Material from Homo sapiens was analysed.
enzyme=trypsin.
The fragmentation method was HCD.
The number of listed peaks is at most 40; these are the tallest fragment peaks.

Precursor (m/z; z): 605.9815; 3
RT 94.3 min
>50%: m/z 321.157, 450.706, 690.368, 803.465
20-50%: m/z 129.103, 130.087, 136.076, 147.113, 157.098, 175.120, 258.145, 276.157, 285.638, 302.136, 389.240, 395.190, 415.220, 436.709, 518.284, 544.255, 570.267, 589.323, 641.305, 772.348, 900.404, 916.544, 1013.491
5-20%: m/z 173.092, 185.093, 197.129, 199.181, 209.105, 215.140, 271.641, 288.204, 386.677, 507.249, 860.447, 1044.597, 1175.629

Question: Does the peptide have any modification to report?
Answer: No.

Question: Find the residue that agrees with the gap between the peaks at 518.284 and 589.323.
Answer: It works out to 71.039, which fits alanine (A) (residue mass 71.037).

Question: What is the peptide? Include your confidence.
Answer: PSFTHAMQLLTAEIEK
Reliability: 99%

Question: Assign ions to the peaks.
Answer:
mz,ion
129.103,y1-18
130.087,y1-17
147.113,y1
157.098,a2
173.092,TA internal
185.093,b2
197.129,LT-18 internal
209.105,HA internal
215.140,LT internal
258.145,y2-18
276.157,y2
285.638,b5(2+)
302.136,TAE internal
321.157,b6(2+)
386.677,b7(2+)
389.240,y3
415.220,LTAE internal
450.706,b8(2+)
507.249,b9(2+)
518.284,y4
570.267,b5
589.323,y5
641.305,b6
690.368,y6
772.348,b7
900.404,b8
916.544,y8
1013.491,b9
1044.597,y9
1175.629,y10

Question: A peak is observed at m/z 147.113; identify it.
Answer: The ion y1 gives the peak at m/z 147.113; it corresponds to the last residue (K), charge 1+.

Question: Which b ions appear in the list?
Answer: b2, b5, b6, b7, b8 and b9.

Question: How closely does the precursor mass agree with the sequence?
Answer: The m/z should be 605.9818 in theory, so the error is -0.6 ppm.

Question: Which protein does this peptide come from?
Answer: KH domain-containing, RNA-binding, signal transduction-associated protein 1 (KHDRBS1, Q07666), residues 116 to 131.